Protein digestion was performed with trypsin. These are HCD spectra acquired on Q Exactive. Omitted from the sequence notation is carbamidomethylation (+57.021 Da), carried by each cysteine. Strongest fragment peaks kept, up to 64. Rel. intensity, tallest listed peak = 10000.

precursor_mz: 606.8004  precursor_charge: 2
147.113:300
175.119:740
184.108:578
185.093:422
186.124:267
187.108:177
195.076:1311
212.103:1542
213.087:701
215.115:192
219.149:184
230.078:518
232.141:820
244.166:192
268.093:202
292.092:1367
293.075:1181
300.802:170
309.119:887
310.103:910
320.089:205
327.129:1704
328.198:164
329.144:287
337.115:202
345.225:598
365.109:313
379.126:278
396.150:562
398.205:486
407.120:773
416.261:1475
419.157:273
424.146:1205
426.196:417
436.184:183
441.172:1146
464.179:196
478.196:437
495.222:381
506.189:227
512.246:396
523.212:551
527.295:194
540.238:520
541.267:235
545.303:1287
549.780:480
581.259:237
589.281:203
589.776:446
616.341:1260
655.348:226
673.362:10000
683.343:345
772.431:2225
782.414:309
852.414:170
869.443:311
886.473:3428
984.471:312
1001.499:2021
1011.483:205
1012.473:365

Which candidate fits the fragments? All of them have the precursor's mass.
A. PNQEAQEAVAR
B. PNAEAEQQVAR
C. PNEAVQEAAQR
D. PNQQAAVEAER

Choice A (PNQEAQEAVAR). b and y ion matches: 8 for A, 4 for B, 3 for C and 3 for D.

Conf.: firm, 98%
Fragment matches:
y1	175.119
a2	184.108
b2-NH3	195.076
b2	212.103
y3-NH3	328.198
QEA internal	329.144
y3	345.225
y4	416.261
a5	512.246
b5-NH3	523.212
y5-H2O	527.295
b5	540.238
y5	545.303
y6-H2O	655.348
y6	673.362
y9-NH3	984.471
y9	1001.499